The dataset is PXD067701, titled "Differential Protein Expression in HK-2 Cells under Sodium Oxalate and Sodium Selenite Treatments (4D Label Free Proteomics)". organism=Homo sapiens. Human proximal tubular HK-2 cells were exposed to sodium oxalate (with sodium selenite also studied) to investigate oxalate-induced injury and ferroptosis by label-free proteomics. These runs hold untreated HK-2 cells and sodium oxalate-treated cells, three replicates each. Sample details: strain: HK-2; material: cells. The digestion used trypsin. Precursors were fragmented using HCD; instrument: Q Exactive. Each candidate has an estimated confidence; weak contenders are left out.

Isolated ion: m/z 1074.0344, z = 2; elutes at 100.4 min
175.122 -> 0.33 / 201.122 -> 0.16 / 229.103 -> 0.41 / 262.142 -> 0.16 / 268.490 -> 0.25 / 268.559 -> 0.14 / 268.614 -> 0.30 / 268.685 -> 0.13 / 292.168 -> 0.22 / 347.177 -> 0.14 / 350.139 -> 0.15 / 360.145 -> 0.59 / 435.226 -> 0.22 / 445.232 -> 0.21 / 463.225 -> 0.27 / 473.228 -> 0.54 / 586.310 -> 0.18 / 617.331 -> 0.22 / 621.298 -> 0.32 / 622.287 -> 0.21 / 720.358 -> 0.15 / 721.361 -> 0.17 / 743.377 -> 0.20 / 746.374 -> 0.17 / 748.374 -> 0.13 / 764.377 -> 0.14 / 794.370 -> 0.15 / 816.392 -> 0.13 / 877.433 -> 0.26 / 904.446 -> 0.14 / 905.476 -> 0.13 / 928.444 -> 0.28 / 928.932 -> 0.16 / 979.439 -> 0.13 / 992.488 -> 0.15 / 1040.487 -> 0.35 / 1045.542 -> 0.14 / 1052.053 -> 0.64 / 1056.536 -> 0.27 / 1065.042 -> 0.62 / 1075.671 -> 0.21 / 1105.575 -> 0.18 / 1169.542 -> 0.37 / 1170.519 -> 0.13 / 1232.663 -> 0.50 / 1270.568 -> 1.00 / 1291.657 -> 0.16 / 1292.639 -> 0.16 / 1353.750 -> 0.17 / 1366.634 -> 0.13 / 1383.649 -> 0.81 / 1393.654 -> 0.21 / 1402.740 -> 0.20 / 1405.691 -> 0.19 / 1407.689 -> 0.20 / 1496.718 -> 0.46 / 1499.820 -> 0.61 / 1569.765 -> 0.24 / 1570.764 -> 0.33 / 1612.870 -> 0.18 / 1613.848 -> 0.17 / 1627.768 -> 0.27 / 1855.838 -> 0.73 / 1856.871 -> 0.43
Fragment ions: 262.142 = y(2) +DK; 617.331 = y(6); 746.374 = y(7) +E; 1040.487 = y(9) +YM; 1270.568 = y(11) +TE; 1383.649 = y(12) +I; 1496.718 = y(13) +I; 1627.768 = y(14) +M; 1855.838 = y(16) +PM; 928.444 = y(16)++; 992.488 = y(17)++ +K; 292.168 = b(2) +YK; 764.377 = b(6); 1366.634 = y(12)-NH3; 360.145 = int(PMM); 473.228 = int(PMMI); 586.310 = int(PMMII)
Leading candidate: YKPMMIITEYMENGALDK
Confidence in the match: 0.99
Close rivals: none close
Mods: none
Molecular formula: C95H151N21O29S3
Explained intensity: 36%
Bonds covered: 10 of 17
Precursor neutral mass: 2146.054 Da